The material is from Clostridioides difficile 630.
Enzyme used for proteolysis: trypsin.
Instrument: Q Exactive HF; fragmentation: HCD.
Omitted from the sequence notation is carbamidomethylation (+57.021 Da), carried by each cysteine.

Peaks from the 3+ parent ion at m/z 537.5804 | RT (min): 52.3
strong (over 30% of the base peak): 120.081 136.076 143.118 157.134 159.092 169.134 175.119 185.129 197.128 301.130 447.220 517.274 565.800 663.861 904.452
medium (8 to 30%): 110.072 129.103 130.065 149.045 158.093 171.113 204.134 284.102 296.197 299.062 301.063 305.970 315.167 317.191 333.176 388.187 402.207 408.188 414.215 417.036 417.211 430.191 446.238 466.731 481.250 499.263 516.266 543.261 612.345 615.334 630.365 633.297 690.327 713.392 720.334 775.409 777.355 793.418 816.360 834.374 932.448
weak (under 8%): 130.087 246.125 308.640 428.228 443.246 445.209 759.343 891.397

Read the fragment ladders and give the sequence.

A neutral mass of 1609.719 Da follows from the precursor at m/z 537.5804 with charge 3+.

Starting from water plus a proton (19.018), the y series reads from the C-terminus:
y2 204.134: +185.116 = a gap (could be G + K, in either order)
y3 333.176: +129.042 = E
y4 447.220: +114.044 = N
y5 633.297: +186.077 = W
y6 720.334: +87.037 = S
Delta mass, final y ion to intact peptide (MH+): 890.39 = a gap, left open

The b-ion series, read from the N-terminus, with a start of 1.007 (one proton):
b2 301.130: +300.123 = a gap (could be H + Y, or N + W, in either order)
b3 414.215: +113.085 = L/I
b4 543.261: +129.046 = E
b5 690.327: +147.066 = F
b6 777.355: +87.028 = S
b7 834.374: +57.019 = G
b8 891.397: +57.023 = G

Reading, N- to C-terminus: [300.123]LEFSGGSWNE[185.116] (unresolved stretches are given as masses). Mass does not tell L from I, so L stands for either.

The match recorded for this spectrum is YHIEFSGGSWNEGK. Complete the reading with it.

YH weighs 300.122, for the gap of 300.123.
GK weighs 185.116, for the gap of 185.116.
Total: 1609.716 Da calculated, 1609.719 Da from the precursor.

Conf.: 0.99
Peak annotations:
Imm-H	110.072
Imm-F	120.081
y1-H2O	129.103
y1-NH3	130.087
Imm-Y	136.076
Imm-W	159.092
y2	204.134
b2	301.130
y5-NH3(2+)	308.640
y3-H2O	315.167
y3	333.176
b3	414.215
y4-NH3	430.191
y4	447.220
b4	543.261
y5	633.297
b5	690.327
y6	720.334
b6-H2O	759.343
b6	777.355
b7-H2O	816.360
b7	834.374
b8	891.397